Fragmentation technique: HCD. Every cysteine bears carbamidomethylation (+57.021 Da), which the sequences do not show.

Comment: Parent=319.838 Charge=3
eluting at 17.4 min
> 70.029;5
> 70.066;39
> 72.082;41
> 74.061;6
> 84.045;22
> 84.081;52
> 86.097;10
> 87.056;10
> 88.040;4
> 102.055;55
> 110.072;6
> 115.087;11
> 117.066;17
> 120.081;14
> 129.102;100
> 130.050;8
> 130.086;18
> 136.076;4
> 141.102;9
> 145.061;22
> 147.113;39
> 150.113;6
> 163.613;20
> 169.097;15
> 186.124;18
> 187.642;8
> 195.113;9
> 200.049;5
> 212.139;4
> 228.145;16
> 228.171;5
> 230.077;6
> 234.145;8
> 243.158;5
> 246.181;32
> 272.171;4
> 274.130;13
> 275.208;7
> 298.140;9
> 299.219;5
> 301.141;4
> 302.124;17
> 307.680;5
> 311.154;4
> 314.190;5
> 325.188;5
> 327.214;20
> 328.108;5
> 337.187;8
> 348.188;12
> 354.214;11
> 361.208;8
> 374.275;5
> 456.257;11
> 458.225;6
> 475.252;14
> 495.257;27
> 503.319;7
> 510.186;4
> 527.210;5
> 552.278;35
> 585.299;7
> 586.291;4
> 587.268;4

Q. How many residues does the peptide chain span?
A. 9 residues.

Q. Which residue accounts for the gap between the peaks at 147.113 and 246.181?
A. For a gap of 99.068, the match is valine (V), with residue mass 99.068.

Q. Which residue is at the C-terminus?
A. K, that is, lysine.

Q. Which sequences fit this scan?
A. GKPAENDVK - confident

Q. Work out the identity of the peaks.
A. {"imm P": 70.066, "imm V": 72.082, "y1^2": 74.061, "imm E-18": 84.045, "imm K-17": 84.081, "imm N": 87.056, "imm D": 88.040, "imm E": 102.055, "y1-18": 129.102, "y1-17": 130.086, "y1": 147.113, "b2-17": 169.097, "b2": 186.124, "y2-18": 228.171, "y2": 246.181, "PAE internal": 298.140, "b4-17": 337.187, "b4": 354.214, "y3": 361.208, "y4-17": 458.225, "y4": 475.252, "PAEND internal": 527.210, "y5-17": 587.268}

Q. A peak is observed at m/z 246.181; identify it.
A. The identity of the m/z 246.181 peak is y2: the last 2 residues (VK), charge 1+.

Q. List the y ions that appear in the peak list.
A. y1, y2, y3 and y4.

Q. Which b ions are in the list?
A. b2 and b4.